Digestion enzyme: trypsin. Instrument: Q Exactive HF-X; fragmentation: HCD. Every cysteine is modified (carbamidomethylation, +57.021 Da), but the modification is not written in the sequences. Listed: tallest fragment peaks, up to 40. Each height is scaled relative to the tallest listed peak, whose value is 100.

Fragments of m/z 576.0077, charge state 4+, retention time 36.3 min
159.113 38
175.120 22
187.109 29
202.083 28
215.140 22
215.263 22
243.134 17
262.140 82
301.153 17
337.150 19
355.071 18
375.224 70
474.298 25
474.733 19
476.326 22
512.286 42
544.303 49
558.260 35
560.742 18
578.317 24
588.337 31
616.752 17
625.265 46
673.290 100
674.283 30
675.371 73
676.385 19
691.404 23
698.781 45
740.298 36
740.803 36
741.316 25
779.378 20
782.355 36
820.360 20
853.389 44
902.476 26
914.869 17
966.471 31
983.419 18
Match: TREGNDFYHEM(ox)TESNVIDK
Probability correct: 99%
PTMs: oxidation on M11 | Chemical formula: C96H145N27O37S | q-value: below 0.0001 | Order not fixed by the main ion series: T1-N5, T12-E13, D18-K19
Fragment matches: 673.290 b6+, 262.140 y2+, 675.371 y6+, 375.224 y3+, 625.265 b10++, 698.781 b11++, 740.803 b12-NH3++, 740.298 b12-H2O++, 558.260 b5+, 588.337 y5+, 202.083 internal-SN, 474.298 y4+, 820.360 b7+, 337.150 b6++, 983.419 b8+, 560.742 b9++, 616.752 b10-NH3++, 301.153 internal-SNV